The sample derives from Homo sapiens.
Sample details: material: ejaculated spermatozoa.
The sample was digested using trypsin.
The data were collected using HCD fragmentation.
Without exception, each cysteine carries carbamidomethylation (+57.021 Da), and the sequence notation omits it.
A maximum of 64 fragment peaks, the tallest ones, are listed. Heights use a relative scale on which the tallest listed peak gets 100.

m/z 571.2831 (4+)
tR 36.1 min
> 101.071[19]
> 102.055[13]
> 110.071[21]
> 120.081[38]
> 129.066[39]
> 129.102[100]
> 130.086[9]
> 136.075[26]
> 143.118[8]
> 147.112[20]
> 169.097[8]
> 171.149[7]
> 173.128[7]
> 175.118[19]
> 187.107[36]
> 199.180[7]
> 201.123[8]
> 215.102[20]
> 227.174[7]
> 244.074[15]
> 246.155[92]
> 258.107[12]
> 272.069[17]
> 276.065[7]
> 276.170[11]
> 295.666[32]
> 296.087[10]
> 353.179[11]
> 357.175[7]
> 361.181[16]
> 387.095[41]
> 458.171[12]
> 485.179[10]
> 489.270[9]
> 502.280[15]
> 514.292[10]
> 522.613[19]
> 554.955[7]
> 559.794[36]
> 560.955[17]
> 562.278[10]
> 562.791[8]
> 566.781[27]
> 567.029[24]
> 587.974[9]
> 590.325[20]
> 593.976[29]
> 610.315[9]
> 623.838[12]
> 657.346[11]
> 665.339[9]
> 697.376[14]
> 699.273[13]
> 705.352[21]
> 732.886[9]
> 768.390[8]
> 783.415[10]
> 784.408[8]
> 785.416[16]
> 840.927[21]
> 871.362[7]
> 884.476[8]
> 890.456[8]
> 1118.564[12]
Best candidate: QCDVVDTAFKN(+0.98)GLKDTKDAR
Reliability: 0.99
Close rivals: none
Precursor error: +1.1 ppm; Intensity explained: 61%
Annotated peaks:
> 101.071[19] "a1"
> 102.055[13] "unknown"
> 110.071[21] "unknown"
> 120.081[38] "imm(F)"
> 129.066[39] "unknown"
> 129.102[100] "unknown"
> 130.086[9] "unknown"
> 136.075[26] "unknown"
> 143.118[8] "unknown"
> 147.112[20] "unknown"
> 169.097[8] "unknown"
> 171.149[7] "unknown"
> 173.128[7] "unknown"
> 175.118[19] "y1"
> 187.107[36] "internal-DV-CO"
> 199.180[7] "unknown"
> 201.123[8] "unknown"
> 215.102[20] "internal-DV"
> 227.174[7] "unknown"
> 244.074[15] "unknown"
> 246.155[92] "y2"
> 258.107[12] "unknown"
> 272.069[17] "b2-NH3"
> 276.065[7] "internal-CD"
> 276.170[11] "internal-FK"
> 295.666[32] "y5++"
> 296.087[10] "unknown"
> 353.179[11] "y6++"
> 357.175[7] "unknown"
> 361.181[16] "y3"
> 387.095[41] "b3-NH3"
> 458.171[12] "unknown"
> 485.179[10] "b4-H2O"
> 489.270[9] "y4"
> 502.280[15] "y9++"
> 514.292[10] "unknown"
> 522.613[19] "y14+++"
> 554.955[7] "unknown"
> 559.794[36] "y10++"
> 560.955[17] "y15+++"
> 562.278[10] "unknown"
> 562.791[8] "unknown"
> 566.781[27] "precursor-H2O++++"
> 567.029[24] "precursor-NH3++++"
> 587.974[9] "unknown"
> 590.325[20] "y5"
> 593.976[29] "y16+++"
> 610.315[9] "unknown"
> 623.838[12] "y11++"
> 657.346[11] "unknown"
> 665.339[9] "y18+++"
> 697.376[14] "y12++"
> 699.273[13] "b6-H2O"
> 705.352[21] "y6"
> 732.886[9] "y13++"
> 768.390[8] "unknown"
> 783.415[10] "y14++"
> 784.408[8] "unknown"
> 785.416[16] "unknown"
> 840.927[21] "y15++"
> 871.362[7] "b8-H2O"
> 884.476[8] "unknown"
> 890.456[8] "y16++"
> 1118.564[12] "y10"